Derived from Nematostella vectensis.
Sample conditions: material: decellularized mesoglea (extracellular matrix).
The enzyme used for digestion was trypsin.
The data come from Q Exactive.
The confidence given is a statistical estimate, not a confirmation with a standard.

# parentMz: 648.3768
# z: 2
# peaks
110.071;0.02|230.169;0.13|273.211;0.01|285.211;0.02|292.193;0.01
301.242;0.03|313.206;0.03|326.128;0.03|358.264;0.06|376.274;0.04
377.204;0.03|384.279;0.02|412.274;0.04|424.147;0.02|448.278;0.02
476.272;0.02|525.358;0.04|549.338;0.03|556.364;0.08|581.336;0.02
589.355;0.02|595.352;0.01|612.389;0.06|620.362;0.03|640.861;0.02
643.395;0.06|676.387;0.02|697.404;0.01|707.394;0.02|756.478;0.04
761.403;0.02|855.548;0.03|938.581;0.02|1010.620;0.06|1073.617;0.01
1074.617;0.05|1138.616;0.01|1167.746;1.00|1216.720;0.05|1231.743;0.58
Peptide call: (+229.16)-M(+15.99)VLSPM(+15.99)K(+229.16) (confidence 90%)
Mods: a TMT 6/10/11-plex tag on the N-terminus, oxidation on M1, oxidation on M6 and a TMT 6/10/11-plex tag on K7
Mass error: -0.3 ppm
Bond coverage: 5 of 6
Protein match: Enoyl reductase (ER) domain-containing protein (NEMVEDRAFT_v1g86996, A7RMP3)
Residues: 379-385
Protein's organism: Nematostella vectensis
Precursor neutral mass: 1294.739 Da
Assignments: 376.27 y1, 620.36 y3, 707.39 y4, 377.20 b1, 476.27 b2, 589.36 b3, 676.39 b4, 358.26 y1-H2O, 556.36 y3-CH4SO, 643.40 y4-CH4SO, 756.48 y5-CH4SO, 855.55 y6-CH4SO, 412.27 b2-CH4SO, 525.36 b3-CH4SO, 612.39 b4-CH4SO, 448.28 a2, 230.17 intact tag